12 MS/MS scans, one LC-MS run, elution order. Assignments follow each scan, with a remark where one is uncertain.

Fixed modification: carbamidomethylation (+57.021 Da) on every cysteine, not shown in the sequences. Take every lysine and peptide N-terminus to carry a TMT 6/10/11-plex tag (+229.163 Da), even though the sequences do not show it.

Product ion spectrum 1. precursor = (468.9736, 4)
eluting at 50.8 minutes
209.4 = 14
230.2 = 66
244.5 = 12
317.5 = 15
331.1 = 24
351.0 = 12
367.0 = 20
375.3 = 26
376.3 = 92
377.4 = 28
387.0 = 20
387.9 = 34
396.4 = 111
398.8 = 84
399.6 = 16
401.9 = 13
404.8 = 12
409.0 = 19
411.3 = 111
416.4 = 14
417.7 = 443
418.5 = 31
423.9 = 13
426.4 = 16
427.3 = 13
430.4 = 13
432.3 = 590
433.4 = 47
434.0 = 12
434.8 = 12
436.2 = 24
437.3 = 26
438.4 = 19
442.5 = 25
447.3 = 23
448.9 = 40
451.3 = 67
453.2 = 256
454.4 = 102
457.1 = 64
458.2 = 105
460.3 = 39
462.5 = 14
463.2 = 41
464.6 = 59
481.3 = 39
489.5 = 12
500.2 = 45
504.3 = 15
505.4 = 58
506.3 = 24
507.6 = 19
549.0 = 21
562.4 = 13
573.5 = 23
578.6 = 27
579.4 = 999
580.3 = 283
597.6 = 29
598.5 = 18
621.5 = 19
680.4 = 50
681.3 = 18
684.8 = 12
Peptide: SFDTPPPPM[Oxidation]DEK + a calcium ion in place of two protons (+37.947 Da) (site open) (0.85)
Annotated peaks:
579.4 b3
580.3 b3 M+1
376.3 y1
505.4 y2
680.4 b4
377.4 y1 M+1
506.3 y2 M+1
549.0 y7++
681.3 b4 M+1

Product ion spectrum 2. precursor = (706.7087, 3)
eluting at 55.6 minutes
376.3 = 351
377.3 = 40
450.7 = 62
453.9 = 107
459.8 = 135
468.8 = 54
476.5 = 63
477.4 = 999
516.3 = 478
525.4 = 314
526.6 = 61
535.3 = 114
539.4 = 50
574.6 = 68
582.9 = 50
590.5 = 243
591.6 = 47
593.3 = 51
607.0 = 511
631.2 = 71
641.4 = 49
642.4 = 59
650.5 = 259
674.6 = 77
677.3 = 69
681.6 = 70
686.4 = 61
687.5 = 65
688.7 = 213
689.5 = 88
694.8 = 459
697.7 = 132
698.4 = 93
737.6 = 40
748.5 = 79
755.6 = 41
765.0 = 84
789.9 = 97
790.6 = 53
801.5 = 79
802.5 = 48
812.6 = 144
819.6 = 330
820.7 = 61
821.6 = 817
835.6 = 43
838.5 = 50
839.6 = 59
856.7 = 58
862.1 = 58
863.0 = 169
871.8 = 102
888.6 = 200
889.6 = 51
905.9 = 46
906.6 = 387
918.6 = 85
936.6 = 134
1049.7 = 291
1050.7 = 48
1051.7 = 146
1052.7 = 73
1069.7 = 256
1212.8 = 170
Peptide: M[Oxidation]ATQASTLYSNN[Deamidated]ITK (0.60); or M[Oxidation]ATQASTLYSN[Deamidated]NITK (0.35)
Positional isomers that this scan does not fully resolve.
Annotated peaks, assuming the first:
477.4 y2
821.6 b13++
607.0 b9++
516.3 b8-H2O++
906.6 y6
376.3 y1
819.6 y5
525.4 b8++
1049.7 b8
650.5 b10++
1069.7 y7
590.5 y3
888.6 y6-H2O
1212.8 b9
1051.7 y7-H2O
812.6 b13-H2O++
459.8 b7-H2O++
936.6 b7
535.3 y7++
453.9 y6++
871.8 y14++
698.4 b11-H2O++
918.6 b7-H2O
765.0 b12++
748.5 b5
801.5 y5-H2O
1052.7 y7-H2O M+1
687.5 y4-H2O
820.7 y5 M+1
642.4 y9++
641.4 b10-H2O++
1050.7 b8 M+1
591.6 y3 M+1
835.6 b6

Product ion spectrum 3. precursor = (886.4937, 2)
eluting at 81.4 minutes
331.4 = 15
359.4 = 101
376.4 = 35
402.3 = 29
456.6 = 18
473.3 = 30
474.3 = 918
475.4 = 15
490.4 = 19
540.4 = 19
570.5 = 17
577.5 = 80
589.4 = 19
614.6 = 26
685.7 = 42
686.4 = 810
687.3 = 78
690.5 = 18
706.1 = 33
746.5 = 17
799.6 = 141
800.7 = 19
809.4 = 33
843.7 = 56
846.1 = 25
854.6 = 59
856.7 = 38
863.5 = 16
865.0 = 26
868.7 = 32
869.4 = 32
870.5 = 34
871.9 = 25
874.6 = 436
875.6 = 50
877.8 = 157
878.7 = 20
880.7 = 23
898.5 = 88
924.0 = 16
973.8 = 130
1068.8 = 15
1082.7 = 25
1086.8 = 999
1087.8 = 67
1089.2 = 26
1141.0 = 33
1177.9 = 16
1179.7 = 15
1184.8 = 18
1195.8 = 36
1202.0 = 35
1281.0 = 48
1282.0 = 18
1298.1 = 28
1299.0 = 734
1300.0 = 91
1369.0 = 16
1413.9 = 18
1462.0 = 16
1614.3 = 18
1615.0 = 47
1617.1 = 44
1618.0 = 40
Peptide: EDPN[Deamidated]LVPSISNK (0.98)
Annotated peaks:
1086.8 y8
474.3 b2
686.4 b4
1299.0 y10
874.6 y6
877.8 precursor-H2O++
799.6 b5
973.8 y7
359.4 b1
1300.0 y10 M+1
898.5 b6
577.5 y3
687.3 b4 M+1
1087.8 y8 M+1
875.6 y6 M+1
1281.0 y10-H2O
856.7 y6-H2O
1195.8 b9
376.4 y1
870.5 a6
1082.7 b8
800.7 b5 M+1
690.5 y4
1282.0 y10-H2O M+1
331.4 a1
1068.8 y8-H2O
475.4 b2 M+1

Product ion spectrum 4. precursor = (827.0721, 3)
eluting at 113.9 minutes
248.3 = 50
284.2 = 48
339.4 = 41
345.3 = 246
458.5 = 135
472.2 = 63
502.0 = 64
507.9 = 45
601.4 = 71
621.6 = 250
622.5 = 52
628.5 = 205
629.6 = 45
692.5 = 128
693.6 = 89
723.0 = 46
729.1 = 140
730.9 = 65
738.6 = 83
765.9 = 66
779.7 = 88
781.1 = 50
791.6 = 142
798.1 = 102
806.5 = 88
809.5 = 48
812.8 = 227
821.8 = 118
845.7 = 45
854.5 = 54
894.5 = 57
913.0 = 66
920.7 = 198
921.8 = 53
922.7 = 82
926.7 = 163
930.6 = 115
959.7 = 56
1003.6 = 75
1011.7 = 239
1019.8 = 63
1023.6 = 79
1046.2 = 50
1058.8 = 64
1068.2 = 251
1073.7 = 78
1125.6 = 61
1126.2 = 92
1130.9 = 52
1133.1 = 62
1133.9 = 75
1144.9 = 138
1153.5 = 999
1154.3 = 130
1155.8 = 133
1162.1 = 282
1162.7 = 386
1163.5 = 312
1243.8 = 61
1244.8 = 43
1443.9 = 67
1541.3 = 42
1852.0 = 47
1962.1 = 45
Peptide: unidentified

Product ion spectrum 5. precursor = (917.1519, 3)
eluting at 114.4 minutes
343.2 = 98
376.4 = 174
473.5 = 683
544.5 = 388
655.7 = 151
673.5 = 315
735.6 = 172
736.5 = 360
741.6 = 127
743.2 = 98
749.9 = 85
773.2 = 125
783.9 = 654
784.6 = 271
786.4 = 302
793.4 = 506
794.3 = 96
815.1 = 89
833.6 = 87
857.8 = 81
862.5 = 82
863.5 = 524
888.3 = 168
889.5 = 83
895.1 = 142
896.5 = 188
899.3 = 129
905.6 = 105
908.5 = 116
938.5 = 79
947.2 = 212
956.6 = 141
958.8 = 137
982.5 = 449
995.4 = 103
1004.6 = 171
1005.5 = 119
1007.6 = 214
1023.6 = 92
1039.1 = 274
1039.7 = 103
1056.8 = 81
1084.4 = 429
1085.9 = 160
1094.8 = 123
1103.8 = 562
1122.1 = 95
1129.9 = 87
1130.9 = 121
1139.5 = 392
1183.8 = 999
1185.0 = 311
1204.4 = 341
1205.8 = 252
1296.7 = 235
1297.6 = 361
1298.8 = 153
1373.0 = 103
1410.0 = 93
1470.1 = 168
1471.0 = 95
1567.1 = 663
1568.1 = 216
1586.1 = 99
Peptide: no reliable match

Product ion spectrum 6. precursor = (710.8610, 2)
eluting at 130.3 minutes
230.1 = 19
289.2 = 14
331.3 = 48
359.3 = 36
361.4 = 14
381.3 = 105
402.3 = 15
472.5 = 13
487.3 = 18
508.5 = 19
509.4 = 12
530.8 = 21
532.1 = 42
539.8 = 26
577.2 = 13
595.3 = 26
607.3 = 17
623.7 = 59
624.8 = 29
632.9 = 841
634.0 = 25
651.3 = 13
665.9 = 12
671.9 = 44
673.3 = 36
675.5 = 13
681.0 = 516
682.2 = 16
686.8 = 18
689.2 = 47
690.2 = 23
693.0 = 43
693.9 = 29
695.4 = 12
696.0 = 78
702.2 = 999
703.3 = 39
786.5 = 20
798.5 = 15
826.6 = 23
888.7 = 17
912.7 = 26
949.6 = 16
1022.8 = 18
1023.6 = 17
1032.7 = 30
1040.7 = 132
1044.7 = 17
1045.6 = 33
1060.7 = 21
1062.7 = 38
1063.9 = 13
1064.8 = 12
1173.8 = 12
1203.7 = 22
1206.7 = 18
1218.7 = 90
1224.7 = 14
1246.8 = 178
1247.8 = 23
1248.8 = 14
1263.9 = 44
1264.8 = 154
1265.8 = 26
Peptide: EQGFLSFWR with a sodium ion in place of a proton (+21.982 Da) (unlocalised) (0.90)
Annotated peaks:
702.2 precursor-H2O++
1246.8 b8
1040.7 y8
381.3 b1
1218.7 a8
1032.7 a7
595.3 y4
912.7 y7
1247.8 b8 M+1
826.6 b5
1060.7 b7

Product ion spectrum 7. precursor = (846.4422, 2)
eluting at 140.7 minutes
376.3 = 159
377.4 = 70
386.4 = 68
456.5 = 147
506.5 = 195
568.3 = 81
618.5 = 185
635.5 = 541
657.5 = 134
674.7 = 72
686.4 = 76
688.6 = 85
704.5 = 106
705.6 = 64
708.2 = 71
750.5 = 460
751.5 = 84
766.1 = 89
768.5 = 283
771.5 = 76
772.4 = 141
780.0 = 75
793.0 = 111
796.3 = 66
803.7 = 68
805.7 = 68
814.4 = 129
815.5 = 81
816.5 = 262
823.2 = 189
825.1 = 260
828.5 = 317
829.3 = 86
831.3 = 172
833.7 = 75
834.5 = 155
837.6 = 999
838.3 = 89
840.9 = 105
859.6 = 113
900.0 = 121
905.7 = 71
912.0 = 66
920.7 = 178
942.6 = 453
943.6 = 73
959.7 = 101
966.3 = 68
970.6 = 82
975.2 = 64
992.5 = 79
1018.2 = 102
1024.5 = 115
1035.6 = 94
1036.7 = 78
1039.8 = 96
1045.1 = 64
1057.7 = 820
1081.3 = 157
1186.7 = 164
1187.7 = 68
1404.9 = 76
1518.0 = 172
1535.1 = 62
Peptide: LLSYVDDEAFIR, carrying a sodium ion in place of a proton (+21.982 Da) at an undetermined site (0.90)
Annotated peaks:
837.6 precursor-H2O++
1057.7 b7
635.5 y5
750.5 y6
942.6 b6
506.5 y4
618.5 y5-NH3
1518.0 b11
1186.7 b8
456.5 b2
688.6 b4-H2O
751.5 y6 M+1
1404.9 b10
943.6 b6 M+1
1187.7 b8 M+1
805.7 b5

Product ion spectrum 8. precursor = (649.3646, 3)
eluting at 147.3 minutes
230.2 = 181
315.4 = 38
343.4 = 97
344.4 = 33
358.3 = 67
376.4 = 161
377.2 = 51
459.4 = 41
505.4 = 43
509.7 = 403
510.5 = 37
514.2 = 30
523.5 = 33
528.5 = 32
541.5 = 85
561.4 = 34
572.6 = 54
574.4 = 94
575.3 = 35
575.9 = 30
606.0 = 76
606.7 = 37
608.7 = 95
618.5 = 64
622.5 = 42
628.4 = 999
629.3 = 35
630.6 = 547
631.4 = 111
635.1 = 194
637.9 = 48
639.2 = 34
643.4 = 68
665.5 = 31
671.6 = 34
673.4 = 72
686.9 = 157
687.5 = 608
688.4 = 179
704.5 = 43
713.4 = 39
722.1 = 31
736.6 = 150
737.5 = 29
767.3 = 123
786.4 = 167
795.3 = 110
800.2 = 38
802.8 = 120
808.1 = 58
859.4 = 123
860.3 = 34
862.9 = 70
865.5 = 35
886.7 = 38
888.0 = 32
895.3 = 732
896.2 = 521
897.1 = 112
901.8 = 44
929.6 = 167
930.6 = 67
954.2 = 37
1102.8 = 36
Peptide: not identified

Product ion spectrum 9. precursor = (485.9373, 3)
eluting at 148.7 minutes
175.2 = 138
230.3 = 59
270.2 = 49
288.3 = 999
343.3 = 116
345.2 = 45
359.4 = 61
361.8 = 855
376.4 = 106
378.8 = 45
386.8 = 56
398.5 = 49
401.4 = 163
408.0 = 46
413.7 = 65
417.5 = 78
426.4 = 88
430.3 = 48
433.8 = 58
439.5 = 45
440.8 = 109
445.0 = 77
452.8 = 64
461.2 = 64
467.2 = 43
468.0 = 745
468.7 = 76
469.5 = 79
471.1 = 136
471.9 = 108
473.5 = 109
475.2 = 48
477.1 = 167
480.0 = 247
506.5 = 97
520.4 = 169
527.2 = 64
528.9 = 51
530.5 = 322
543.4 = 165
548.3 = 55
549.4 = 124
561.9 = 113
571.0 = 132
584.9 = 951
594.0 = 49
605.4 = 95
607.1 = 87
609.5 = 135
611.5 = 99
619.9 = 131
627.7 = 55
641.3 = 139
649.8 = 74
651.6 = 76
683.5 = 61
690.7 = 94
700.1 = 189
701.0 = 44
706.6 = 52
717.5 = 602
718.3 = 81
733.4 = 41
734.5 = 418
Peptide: none found

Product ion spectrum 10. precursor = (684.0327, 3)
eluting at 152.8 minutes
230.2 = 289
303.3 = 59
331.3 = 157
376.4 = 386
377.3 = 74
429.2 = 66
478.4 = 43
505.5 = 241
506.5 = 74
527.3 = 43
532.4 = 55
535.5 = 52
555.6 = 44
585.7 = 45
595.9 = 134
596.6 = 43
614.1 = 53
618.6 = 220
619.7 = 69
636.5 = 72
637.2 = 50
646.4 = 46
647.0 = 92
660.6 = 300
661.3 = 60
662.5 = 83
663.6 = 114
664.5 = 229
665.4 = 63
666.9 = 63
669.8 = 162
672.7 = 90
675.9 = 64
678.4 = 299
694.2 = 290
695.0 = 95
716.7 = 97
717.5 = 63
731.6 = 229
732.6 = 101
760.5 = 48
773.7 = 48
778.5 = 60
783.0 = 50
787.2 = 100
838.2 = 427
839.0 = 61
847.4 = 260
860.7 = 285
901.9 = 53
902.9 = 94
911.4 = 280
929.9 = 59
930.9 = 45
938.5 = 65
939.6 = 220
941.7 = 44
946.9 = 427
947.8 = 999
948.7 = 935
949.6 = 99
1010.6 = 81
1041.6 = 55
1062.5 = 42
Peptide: TFGENYVQELLEK with a sodium ion in place of a proton (+21.982 Da) (unlocalised) (0.90)
Annotated peaks:
838.2 b12++
376.4 y1
660.6 b9++
678.4 precursor-H2O+++
694.2 y9++
860.7 y12++
505.5 y2
664.5 b4
731.6 y4
618.6 y3
331.3 b1
732.6 y4 M+1
787.2 y11++
1010.6 y6
506.5 y2 M+1
377.3 y1 M+1
619.7 y3 M+1
665.4 b4 M+1
778.5 b5
303.3 a1
535.5 b3
637.2 y8++
760.5 b5-H2O
646.4 b4-H2O
555.6 y7++
941.7 b6
478.4 b2

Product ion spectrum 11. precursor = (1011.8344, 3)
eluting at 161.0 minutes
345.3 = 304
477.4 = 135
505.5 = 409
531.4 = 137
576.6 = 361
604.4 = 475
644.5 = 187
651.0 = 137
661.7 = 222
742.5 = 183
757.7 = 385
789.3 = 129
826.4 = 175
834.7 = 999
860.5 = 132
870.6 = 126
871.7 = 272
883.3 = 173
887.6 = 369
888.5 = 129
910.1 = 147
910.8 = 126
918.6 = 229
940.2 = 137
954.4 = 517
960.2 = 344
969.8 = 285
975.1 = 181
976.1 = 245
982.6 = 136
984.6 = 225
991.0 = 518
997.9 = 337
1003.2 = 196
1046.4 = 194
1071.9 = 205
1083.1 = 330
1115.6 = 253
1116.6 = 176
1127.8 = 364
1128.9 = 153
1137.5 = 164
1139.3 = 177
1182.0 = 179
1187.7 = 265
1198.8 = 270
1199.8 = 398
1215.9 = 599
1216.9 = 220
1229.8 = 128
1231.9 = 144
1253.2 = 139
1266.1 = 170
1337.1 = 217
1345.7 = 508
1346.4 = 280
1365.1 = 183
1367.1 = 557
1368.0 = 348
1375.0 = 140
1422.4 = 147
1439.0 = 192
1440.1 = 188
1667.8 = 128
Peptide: unknown

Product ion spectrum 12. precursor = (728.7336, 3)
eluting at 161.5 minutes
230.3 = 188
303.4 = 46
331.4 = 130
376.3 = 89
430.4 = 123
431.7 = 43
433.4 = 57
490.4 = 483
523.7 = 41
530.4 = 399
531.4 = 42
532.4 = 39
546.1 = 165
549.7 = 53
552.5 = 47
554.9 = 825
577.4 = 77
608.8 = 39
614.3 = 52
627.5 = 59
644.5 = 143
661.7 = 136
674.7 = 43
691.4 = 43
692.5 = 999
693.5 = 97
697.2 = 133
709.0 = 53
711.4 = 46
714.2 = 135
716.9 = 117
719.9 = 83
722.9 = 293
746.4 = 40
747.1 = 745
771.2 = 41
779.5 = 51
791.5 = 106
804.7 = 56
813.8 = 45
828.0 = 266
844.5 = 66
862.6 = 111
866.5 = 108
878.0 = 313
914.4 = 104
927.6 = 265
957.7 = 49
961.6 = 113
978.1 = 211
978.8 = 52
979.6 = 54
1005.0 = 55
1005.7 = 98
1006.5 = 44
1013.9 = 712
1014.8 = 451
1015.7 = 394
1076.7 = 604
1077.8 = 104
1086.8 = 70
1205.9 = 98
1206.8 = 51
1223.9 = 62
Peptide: no peptide assigned

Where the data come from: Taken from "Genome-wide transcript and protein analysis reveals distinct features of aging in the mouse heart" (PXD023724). The sample originates from Mus musculus. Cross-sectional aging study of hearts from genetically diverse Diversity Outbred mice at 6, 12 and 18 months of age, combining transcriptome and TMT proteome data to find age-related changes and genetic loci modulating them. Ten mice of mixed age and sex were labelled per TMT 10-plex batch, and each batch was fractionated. Sample details: strain: Diversity Outbred; material: heart; mixed in run: 10 mice of ages 6, 12 and 18 months, both sexes. The proteins had been digested by trypsin. Tandem mass spectra were obtained on Orbitrap Fusion by means of CID fragmentation. Expect fragment mass errors of up to 0.5 m/z.